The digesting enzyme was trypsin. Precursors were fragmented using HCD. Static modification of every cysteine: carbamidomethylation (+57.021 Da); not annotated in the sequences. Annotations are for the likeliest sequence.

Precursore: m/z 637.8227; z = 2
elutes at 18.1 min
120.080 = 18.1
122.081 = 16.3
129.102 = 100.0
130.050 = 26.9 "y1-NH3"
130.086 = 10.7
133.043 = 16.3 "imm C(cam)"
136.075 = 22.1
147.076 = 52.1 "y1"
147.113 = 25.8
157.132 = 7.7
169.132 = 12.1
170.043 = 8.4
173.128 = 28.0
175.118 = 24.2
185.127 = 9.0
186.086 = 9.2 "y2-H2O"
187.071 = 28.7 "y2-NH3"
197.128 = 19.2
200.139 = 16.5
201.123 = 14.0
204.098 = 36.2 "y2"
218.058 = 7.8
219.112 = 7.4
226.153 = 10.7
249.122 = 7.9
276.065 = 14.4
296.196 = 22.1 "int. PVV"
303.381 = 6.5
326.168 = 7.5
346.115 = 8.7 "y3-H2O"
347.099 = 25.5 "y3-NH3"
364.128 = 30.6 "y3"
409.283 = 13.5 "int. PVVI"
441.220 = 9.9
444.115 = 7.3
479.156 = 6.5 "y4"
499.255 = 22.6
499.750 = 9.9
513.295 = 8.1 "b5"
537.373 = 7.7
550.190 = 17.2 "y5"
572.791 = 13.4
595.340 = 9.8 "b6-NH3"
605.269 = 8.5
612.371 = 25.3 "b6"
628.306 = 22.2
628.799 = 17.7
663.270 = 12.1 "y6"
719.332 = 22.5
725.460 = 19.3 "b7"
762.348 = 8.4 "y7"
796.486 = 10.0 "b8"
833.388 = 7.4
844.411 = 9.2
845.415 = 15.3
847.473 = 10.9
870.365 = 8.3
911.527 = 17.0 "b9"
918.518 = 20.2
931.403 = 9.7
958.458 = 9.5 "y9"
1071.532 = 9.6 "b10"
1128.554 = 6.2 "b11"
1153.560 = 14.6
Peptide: TSKPVVIADCGQ (very high)
Formula: C53H91N15O19S | Calculated mass: 1273.6336 Da | Error: -2.2 ppm | Bonds covered: 8 of 11 | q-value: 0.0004 | Protein match: Peptidyl-prolyl cis-trans isomerase (AWC38_SpisGene14120, A0A2B4RXU3) | Precursor neutral mass: 1273.631 Da | Order taken from the database: T1-K3, P4-V5